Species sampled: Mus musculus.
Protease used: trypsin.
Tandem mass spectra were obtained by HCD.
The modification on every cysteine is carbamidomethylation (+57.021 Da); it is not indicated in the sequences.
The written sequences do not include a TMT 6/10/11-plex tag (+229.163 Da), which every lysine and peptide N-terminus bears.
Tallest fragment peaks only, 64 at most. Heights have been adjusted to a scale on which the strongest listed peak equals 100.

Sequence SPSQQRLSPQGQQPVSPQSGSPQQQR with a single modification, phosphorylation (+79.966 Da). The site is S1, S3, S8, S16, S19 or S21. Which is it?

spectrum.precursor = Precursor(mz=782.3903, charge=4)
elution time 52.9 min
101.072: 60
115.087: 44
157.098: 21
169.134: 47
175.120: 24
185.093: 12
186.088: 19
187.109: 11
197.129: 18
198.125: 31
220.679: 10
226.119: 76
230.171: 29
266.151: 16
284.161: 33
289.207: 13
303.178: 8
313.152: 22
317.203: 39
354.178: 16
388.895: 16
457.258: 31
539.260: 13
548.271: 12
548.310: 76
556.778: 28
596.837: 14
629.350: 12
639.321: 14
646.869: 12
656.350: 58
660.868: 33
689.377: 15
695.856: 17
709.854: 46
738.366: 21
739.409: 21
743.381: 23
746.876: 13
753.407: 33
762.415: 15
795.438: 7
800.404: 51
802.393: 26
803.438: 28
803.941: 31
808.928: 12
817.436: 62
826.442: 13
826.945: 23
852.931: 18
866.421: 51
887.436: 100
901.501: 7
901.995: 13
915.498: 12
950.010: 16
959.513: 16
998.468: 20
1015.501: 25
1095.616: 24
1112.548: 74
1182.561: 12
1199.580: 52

The modification resides on S8; written in full, SPSQQRLS[Phospho]PQGQQPVSPQSGSPQQQR. S8 accounts for b6++ at 457.258 and b4 at 629.350, which S3 cannot do. b1 at 317.203, b6++ at 457.258 and b4 at 629.350: consistent with S8, not with S1. It is S8, and not S16, that fits b10++ at 709.854, b13++ at 866.421 and y11 at 1199.580.

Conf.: good, 95%
Interpreted peaks: 887.436 = y8, 226.119 = internal PQ, 548.310 = b8-H3PO4++, 1112.548 = y10, 817.436 = b13-H3PO4++, 101.072 = immonium Q, 656.350 = y5, 1199.580 = y11, 866.421 = b13++, 800.404 = y7, 169.134 = internal PV-CO, 709.854 = b10++, 317.203 = b1, 660.868 = b10-H3PO4++, 284.161 = internal PVS, 753.407 = b12-H3PO4++, 198.125 = internal PQ-CO, 457.258 = b6++, 230.171 = intact tag, 556.778 = y10++, 802.393 = b12++, 1015.501 = y9, 1095.616 = b8-H3PO4, 175.120 = y1, 743.381 = y6, 313.152 = internal PSQ, 738.366 = b11++, 157.098 = internal PS-CO, 998.468 = y9-NH3, 186.088 = internal QG, 197.129 = internal PV, 266.151 = internal PVS-H2O, 354.178 = internal QQP, 689.377 = b11-H3PO4++, 596.837 = b9-H3PO4++, 639.321 = y5-NH3, 539.260 = internal PQGQQ, 289.207 = a1, 629.350 = b4, 915.498 = b15-H3PO4++, 1182.561 = y11-NH3, 185.093 = internal PS, 187.109 = internal VS, 303.178 = y2